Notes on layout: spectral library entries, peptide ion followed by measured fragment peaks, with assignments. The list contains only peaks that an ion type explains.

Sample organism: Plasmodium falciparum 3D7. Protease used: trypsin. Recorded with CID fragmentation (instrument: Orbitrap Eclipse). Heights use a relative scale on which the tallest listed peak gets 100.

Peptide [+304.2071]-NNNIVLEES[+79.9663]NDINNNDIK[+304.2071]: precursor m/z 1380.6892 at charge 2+
1803.902 ... 27 = y(13)-H3PO4
1691.826 ... 36 = y(12)-H3PO4 M+1
1690.823 ... 21 = y(12)-H3PO4
1562.779 ... 45 = y(11)-H3PO4 M+1
1561.777 ... 24 = y(11)-H3PO4
1528.751 ... 22 = b(11)-H3PO4
1433.739 ... 27 = y(10)-H3PO4 M+1
1432.735 ... 22 = y(10)-H3PO4
1300.679 ... 23 = b(9)-H3PO4 M+1
1299.683 ... 23 = b(9)-H3PO4
1231.669 ... 44 = y(8)-H2O
1230.666 ... 37 = b(8)
1135.647 ... 52 = y(7) M+1
1134.645 ... 51 = y(7)
1101.624 ... 77 = b(7)
1021.561 ... 42 = y(6)
972.580 ... 62 = b(6)
907.517 ... 21 = y(5)
859.496 ... 100 = b(5)
760.429 ... 71 = b(4)
647.344 ... 42 = b(3)
564.405 ... 62 = y(2)
451.321 ... 46 = y(1)
Confidence: almost certain

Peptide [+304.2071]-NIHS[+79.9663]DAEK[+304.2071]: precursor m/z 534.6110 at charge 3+
933.426 ... 22 = y(5)
835.449 ... 37 = y(5)-H3PO4
766.428 ... 22 = y(4)
669.402 ... 19 = b(3)
651.401 ... 65 = y(3)
580.363 ... 89 = y(2)
576.257 ... 85 = b(7)++
562.353 ... 13 = y(2)-H2O
532.343 ... 23 = b(2)
527.269 ... 29 = b(7)-H3PO4++
511.736 ... 76 = b(6)++
504.348 ... 18 = a(2)
486.758 ... 29 = y(6)-H3PO4++
476.217 ... 97 = b(5)++
462.747 ... 34 = b(6)-H3PO4++
451.321 ... 100 = y(1)
427.229 ... 88 = b(5)-H3PO4++
419.258 ... 44 = b(1)
418.704 ... 15 = b(4)++
418.227 ... 9 = y(5)-H3PO4++
369.715 ... 23 = b(4)-H3PO4++
335.204 ... 41 = b(3)++
Confidence: almost certain

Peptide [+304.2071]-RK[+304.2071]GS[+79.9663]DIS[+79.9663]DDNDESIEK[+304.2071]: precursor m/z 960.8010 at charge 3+
1550.752 ... 37 = y(11)-H3PO4
1437.669 ... 33 = y(10)-H3PO4
1368.644 ... 30 = y(9)
1253.622 ... 91 = y(8)
1235.612 ... 27 = y(8)-H2O
1166.558 ... 35 = b(15)-H3PO4++
1138.592 ... 84 = y(7)
1001.972 ... 28 = b(12)-H3PO4++
986.439 ... 27 = b(11)++
937.452 ... 48 = b(11)-H3PO4++
909.523 ... 100 = y(5)
891.514 ... 64 = y(5)-H2O
871.904 ... 34 = b(9)++
822.917 ... 69 = b(9)-H3PO4++
814.394 ... 37 = b(8)++
780.480 ... 46 = y(4)
765.404 ... 75 = b(8)-H3PO4++
707.889 ... 27 = b(7)-H3PO4++
673.380 ... 51 = b(6)++
616.837 ... 64 = b(5)++
580.363 ... 41 = y(2)
567.848 ... 87 = b(5)-H3PO4++
510.335 ... 50 = b(4)-H3PO4++
451.322 ... 43 = y(1)
Confidence: almost certain